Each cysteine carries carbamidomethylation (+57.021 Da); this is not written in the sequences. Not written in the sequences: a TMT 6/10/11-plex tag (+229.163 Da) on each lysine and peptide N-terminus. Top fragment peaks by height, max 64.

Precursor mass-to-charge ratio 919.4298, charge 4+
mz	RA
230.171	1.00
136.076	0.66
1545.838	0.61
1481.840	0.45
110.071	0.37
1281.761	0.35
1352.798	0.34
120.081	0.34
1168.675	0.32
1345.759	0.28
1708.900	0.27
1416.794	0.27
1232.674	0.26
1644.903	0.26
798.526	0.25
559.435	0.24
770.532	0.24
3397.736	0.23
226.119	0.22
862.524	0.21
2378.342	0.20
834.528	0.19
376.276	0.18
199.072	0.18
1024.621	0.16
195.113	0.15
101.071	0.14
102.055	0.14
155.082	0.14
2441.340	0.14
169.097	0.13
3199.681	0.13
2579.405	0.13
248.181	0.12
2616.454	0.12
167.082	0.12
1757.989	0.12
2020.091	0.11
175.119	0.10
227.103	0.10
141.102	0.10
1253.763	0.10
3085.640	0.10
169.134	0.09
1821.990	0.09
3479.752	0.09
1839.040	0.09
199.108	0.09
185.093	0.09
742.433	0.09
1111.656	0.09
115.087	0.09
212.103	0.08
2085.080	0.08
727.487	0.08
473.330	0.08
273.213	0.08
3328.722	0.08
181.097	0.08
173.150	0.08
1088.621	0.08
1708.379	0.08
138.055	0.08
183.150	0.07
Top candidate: KM(ox)GAPESGLAEYLFDKHT(ph)LGDS(ph)DNES 85%
Modifications: oxidation on M2, phosphorylation on T18 and phosphorylation on S22; Elemental formula: C144[13C]12H245N34[15N]3O58P2S; Backbone bonds with an ion: 9 of 25; Protein match: Ferritin heavy chain (FTH1, P02794); Position in protein: 158-183; Neutral mass: 3673.690 Da
Ion assignments:
102.055	E immonium
110.071	H immonium
120.081	F immonium
136.076	Y immonium
226.119	internal GAP
230.171	intact tag
559.435	a1
727.487	b3-CH4SO
798.526	b4-CH4SO
834.528	a4
862.524	b4
1024.621	b6-CH4SO
1088.621	b6
1111.656	b7-CH4SO
1168.675	b8-CH4SO
1232.674	b8
1281.761	b9-CH4SO
1345.759	b9
1352.798	b10-CH4SO
1416.794	b10
1481.840	b11-CH4SO
1545.838	b11
1644.903	b12-CH4SO
1708.900	b12
1757.989	b13-CH4SO
1821.990	b13
2020.091	b15-CH4SO
2441.340	b16

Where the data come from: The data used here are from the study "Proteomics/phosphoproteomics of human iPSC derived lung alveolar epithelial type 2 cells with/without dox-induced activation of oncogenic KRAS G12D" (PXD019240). The sample is from Homo sapiens. Experimental condition: strain: iPSC line with NKX2-1 GFP and SFTPC tdTomato reporters; material: iPSC-derived alveolar epithelial type 2 cells; genotype: doxycycline-inducible KRAS G12D in AAVS1; extract: phosphopeptide enrichment; tmt mix: doxycycline vs vehicle. Proteins were cut into peptides with trypsin. Tandem mass spectra were obtained on Q Exactive HF-X. Fragment peaks have been charge-reduced to 1+ wherever their charge could be determined.